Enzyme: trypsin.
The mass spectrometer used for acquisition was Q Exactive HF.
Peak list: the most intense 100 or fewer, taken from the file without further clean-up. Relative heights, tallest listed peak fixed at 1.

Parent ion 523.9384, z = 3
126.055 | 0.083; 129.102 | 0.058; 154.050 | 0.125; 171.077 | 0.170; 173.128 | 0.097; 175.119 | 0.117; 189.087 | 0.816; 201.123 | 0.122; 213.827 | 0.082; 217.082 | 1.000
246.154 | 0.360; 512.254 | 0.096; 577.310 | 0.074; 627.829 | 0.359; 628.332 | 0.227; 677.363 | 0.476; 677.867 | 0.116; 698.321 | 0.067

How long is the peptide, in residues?
It contains 14 residues.

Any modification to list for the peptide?
Modifications to report: none.

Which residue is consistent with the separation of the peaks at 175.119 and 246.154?
The residue mass of alanine (A) is 71.037, which matches the gap of 71.035.

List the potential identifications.
- SEVTVTVRGEHEAR: 0.99

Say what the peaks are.
ion	m/z
int. VT-CO	173.128
y1	175.119
a2	189.087
int. VT	201.123
b2	217.082
y2	246.154
y4	512.254
y10++	577.310
y11++	627.829
y11++ 13C	628.332
y12++	677.363
y12++ 13C	677.867
y6	698.321

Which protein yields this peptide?
SIMPL domain-containing protein (MLI01_30130, A0A4Y4B8L2, Microbacterium maritypicum), residues 2 to 15 (other genes whose proteins hold it: 3).

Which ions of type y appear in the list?
y1, y2, y4, y6, y10, y11 and y12.

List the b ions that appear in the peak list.
b2.